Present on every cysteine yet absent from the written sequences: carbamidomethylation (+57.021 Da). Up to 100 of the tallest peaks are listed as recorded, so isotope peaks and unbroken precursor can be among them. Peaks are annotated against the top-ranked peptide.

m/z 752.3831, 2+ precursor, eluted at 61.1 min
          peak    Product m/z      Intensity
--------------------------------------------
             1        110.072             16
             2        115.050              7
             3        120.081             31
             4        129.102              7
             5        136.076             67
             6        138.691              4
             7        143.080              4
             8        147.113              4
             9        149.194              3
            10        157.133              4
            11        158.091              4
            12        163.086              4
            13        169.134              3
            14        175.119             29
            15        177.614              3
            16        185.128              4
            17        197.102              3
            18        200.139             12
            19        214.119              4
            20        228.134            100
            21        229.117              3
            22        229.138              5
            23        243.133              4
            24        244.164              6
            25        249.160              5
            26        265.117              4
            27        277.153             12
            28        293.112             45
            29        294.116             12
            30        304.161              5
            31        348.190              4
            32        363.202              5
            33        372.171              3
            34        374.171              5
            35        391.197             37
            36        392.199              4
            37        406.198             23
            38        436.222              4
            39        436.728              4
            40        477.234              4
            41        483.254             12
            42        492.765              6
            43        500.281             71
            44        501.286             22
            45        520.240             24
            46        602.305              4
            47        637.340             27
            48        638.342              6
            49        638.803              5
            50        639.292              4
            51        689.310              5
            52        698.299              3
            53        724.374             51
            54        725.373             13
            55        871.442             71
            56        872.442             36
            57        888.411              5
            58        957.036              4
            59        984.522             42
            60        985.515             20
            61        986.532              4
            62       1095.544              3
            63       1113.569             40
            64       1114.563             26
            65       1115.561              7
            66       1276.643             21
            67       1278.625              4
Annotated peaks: 175.119 is y1 | 304.161 is y2 | 500.281 is y4 | 637.340 is y5 | 724.374 is y6 | 871.442 is y7 | 436.222 is y7(2+) | 984.522 is y8 | 492.765 is y8(2+) | 1113.569 is y9 | 1276.643 is y10 | 115.050 is b1 | 228.134 is b2 | 391.197 is b3 | 520.240 is b4 | 158.091 is y1-NH3 | 483.254 is y4-NH3 | 200.139 is a2 | 363.202 is a3 | 229.117 is internal-VE | 243.133 is internal-EL | 249.160 is internal-LY-CO | 265.117 is internal-YE-CO | 277.153 is internal-LY | 293.112 is internal-YE | 348.190 is internal-LFS | 406.198 is internal-LYE | 477.234 is internal-ELFS | 110.072 is immonium H | 120.081 is immonium F | 136.076 is immonium Y | 229.138 is b2+i | 294.116 is internal-YE+i | 392.199 is b3+i | 436.728 is y7(2+)+i | 501.286 is y4+i | 638.342 is y5+i | 725.373 is y6+i | 872.442 is y7+i | 1114.563 is y9+i | 1115.561 is y9+2i
Interpretation: (carb)-ALYELFSHPVER - confident
PTMs: carbamylation on the N-terminus
Elemental formula: C69H102N18O20
Calculated mass: 1502.7518 Da
Error: -0.1 ppm
Intensity explained: 88%
Bond coverage: 10 of 11
From protein: Transmembrane protein 231 (TMEM231, Q9H6L2)
Location: 2-13
Species: Homo sapiens
Order not fixed by the main ion series: P9-V10

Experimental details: The sample is from Homo sapiens. The sample: material: lung tissue; clinical group: adjacent non-tumor lung; method: label-free LC-MS/MS, Q Exactive, basic reversed-phase fractionation; fraction: bRPLC fraction 06. Peptides were generated by digestion with trypsin. MS/MS fragmentation: HCD.